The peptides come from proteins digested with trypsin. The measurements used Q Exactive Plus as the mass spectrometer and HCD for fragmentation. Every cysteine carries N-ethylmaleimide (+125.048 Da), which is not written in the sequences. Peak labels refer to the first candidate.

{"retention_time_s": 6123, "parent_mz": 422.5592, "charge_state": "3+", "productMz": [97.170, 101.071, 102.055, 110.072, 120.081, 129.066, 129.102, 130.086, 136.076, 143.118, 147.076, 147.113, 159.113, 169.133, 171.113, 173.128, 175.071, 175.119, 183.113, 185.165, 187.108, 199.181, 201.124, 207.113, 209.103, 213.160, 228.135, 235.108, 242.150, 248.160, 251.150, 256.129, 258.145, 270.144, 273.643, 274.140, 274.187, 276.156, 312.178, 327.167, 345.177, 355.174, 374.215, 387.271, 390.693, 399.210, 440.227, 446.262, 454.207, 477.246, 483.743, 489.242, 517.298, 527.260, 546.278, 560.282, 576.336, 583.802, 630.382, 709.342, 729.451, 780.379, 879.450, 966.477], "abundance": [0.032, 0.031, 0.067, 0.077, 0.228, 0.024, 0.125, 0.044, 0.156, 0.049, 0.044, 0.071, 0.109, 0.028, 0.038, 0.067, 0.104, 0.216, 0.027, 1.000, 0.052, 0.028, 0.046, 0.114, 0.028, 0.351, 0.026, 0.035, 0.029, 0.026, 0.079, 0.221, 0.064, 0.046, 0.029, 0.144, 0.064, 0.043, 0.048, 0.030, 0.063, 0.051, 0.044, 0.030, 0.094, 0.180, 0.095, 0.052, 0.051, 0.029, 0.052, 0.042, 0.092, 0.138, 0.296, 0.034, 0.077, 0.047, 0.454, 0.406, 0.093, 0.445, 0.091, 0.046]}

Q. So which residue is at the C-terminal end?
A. Arginine (R).

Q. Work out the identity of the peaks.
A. y1 +R = 175.119 | y2 +H = 312.178 | y3 +S = 399.210 | y4 +F = 546.278 | y4(2+) = 273.643 | y5 +Y = 709.342 | y5(2+) = 355.174 | y6 +A = 780.379 | y6(2+) = 390.693 | y7 +V = 879.450 | y7(2+) = 440.227 | y8 +S = 966.477 | y8(2+) = 483.743 | y9(2+) +S = 527.260 | y10(2+) +L = 583.802 | b2 +VL = 213.160 | a2 = 185.165 | int VA-CO = 143.118 | int SS-CO = 147.076 | int SV-CO = 159.113 | int VA = 171.113 | int LS-CO = 173.128 | int SS = 175.071 | int LS-H2O = 183.113 | int SV = 187.108 | int LS = 201.124 | int AY-CO = 207.113 | int AY = 235.108 | int SSV-H2O = 256.129 | int SVA = 258.145 | int SSV = 274.140 | int SSVA = 345.177 | immonium H = 110.072 | immonium F = 120.081 | immonium Y = 136.076

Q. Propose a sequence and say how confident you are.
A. VLSSVAYFSHR (confidence 99%)
Apparently also in the isolation window: IVIAGLEK (2+, m/z 421.77): y1 = 147.113 | y2 = 276.156 | y4 = 446.262 | y5 = 517.298 | y6 = 630.382 | y7 = 729.451